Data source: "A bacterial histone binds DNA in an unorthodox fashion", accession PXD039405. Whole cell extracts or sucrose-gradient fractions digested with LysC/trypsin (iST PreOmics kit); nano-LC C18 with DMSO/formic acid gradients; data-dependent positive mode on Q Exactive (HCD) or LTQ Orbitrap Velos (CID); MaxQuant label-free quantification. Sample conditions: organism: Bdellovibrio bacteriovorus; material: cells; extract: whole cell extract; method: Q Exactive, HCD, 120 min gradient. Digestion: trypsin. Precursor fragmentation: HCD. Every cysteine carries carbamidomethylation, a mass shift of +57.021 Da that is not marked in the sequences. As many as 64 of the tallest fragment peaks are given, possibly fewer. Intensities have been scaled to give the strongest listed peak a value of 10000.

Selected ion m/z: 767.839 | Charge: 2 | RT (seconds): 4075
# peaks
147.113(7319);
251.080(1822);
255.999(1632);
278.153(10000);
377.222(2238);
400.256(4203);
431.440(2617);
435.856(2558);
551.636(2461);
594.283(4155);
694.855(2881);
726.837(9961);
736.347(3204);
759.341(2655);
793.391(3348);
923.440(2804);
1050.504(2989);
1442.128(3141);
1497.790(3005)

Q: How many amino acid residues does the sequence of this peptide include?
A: Residue count: 13.

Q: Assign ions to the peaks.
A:
mz,ion
147.113,y1 +K
278.153,y2 +M
377.222,y3 +V
793.391,y7
1050.504,y9 +QE
594.283,y10^2+ +H

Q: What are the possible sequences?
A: EM[Oxidation]AHQELGMDVMK, confident, 99%

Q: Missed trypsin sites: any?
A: The peptide contains none.